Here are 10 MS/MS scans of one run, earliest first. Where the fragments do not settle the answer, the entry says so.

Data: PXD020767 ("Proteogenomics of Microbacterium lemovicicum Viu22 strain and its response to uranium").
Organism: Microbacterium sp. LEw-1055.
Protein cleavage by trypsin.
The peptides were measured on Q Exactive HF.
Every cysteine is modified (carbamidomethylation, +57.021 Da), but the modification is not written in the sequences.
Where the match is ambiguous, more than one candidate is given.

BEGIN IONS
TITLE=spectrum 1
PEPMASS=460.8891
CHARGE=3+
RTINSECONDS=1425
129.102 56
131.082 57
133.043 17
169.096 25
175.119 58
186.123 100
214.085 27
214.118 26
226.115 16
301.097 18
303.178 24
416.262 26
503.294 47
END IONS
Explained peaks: 175.12 y1 +R, 303.18 y2 +Q, 416.26 y3 +I, 503.29 y4 +S, 214.12 b2 +NV, 186.12 a2, 133.04 imm(C(cam))
Suggested sequence: NVCSATGSTSIQR
ID confidence: probable
Could also be: none close
Mods: only the fixed ones

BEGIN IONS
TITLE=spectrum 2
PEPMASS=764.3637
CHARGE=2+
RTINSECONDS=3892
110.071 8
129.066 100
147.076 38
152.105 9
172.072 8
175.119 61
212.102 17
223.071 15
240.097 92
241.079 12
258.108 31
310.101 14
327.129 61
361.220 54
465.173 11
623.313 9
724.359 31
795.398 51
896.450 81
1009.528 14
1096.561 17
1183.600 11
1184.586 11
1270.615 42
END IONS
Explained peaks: 175.12 y1 +R, 361.22 y3 +SV, 623.31 y5 +FD, 724.36 y6 +T, 795.40 y7 +A, 896.45 y8 +T, 1009.53 y9 +L, 1096.56 y10 +S, 1183.60 y11 +S, 1270.62 y12 +S, 258.11 b2 +EQ, 240.10 b2-H2O, 241.08 b2-NH3, 327.13 b3-H2O
Suggested sequence: EQSSSLTATFDSVR
ID confidence: probable
Could also be: none close
Mods: none

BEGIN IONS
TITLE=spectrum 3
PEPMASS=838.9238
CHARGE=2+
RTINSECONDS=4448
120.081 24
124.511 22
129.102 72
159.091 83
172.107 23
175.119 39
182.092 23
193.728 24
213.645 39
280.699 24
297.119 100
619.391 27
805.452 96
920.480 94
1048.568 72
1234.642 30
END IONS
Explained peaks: 175.12 y1 +R, 619.39 y5, 805.45 y7 +GE, 920.48 y8 +D, 1048.57 y9 +K, 1234.64 y10 +W, 182.09 b2-H2O, 297.12 b3-NH3, 172.11 a2, 120.08 imm(F), 159.09 imm(W)
Suggested sequence: QANEWKDGEALFLR
ID confidence: probable
Could also be: none close
Mods: none

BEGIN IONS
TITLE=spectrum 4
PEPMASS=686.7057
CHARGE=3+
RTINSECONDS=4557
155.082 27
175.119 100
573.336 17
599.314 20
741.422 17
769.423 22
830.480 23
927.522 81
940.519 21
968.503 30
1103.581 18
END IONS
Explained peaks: 175.12 y1 +R, 573.34 y5, 830.48 y8 +GSI, 927.52 y9 +P, 599.31 b5, 769.42 b7 +GI, 968.50 b9 +QA, 741.42 a7, 940.52 a9, 155.08 internal-PG
Suggested sequence: VLRDDGIQAYPGSIALVDR
ID confidence: probable
Could also be: none close
Mods: none

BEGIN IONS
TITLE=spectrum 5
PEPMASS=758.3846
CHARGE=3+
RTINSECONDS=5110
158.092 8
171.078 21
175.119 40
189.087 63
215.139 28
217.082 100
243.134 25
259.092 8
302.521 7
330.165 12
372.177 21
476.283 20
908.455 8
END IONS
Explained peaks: 175.12 y1 +R, 476.28 y4 +VTT, 217.08 b2 +SE, 330.17 b3 +I, 158.09 y1-NH3, 189.09 a2, 215.14 internal-EI-CO, 243.13 internal-EI, 259.09 internal-EE, 372.18 internal-EIE
Suggested sequence: SEIEEIANNAVRDNLEVTTR
ID confidence: uncertain
Could also be: none close

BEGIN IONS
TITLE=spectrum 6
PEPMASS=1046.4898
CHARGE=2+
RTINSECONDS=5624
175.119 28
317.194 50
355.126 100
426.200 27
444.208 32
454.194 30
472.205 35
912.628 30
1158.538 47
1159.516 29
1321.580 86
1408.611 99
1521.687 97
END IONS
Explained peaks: 175.12 y1 +R, 317.19 y3 +AA, 1158.54 y10, 1321.58 y11 +Y, 1408.61 y12 +S, 1521.69 y13 +L, 472.21 b5, 355.13 b4-H2O, 454.19 b5-H2O, 444.21 a5
Suggested sequence: EGADVVLSYLPEEEEDAAR
ID confidence: probable
Could also be: none close
Mods: none

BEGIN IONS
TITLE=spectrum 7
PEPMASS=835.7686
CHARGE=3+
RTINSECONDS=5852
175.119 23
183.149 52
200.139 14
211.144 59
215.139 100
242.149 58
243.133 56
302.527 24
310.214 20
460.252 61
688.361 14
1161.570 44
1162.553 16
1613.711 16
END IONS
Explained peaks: 175.12 y1 +R, 460.25 y4 +GID, 688.36 y6 +LD, 1161.57 y11, 243.13 b2 +EI, 215.14 a2, 183.15 internal-PL-CO, 211.14 internal-PL, 242.15 internal-IQ, 310.21 internal-VPL
Suggested sequence: EIIQVPLVEGEHGSTLDLDGIDR
ID confidence: probable
Could also be: none close
Mods: none

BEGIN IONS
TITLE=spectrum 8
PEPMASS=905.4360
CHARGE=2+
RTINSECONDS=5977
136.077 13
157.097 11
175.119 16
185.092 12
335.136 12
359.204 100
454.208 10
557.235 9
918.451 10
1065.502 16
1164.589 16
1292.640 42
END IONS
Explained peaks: 175.12 y1 +R, 359.20 y3 +PS, 918.45 y8, 1164.59 y10 +VF, 1292.64 y12 +GA, 557.24 b6-H2O, 157.10 internal-PS-CO, 185.09 internal-PS
Suggested sequence: EGPSFGAVFTTELDPSR
ID confidence: probable
Could also be: none close
Mods: none

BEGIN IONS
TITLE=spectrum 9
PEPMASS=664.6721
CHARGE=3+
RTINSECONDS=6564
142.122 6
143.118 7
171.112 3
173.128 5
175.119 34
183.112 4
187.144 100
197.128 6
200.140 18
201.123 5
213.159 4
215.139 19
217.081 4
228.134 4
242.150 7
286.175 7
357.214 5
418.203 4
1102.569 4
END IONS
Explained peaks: 175.12 y1 +R, 418.20 y3 +QD, 215.14 b2 +TI, 286.18 b3 +A, 357.21 b4 +A, 197.13 b2-H2O, 187.14 a2, 143.12 internal-AV-CO, 171.11 internal-AV, 173.13 internal-IS-CO, 183.11 internal-IS-H2O, 201.12 internal-IS, 213.16 internal-VI, 217.08 internal-SE, 242.15 internal-AAV
Suggested sequence: TIAAVISEELDEFRQDR
ID confidence: probable
Could also be: none close
Mods: none

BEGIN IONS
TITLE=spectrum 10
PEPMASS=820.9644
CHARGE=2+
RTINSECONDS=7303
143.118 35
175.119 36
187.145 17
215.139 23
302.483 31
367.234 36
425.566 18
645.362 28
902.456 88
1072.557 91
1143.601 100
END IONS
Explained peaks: 175.12 y1 +R, 645.36 y5, 902.46 y8 +AAD, 1072.56 y10 +GI, 1143.60 y11 +A, 367.23 b4-H2O, 143.12 a2, 187.15 internal-LT-CO, 215.14 internal-LT
Suggested sequence: GILTLAGIAADELVER
ID confidence: probable
Could also be: none close
Mods: none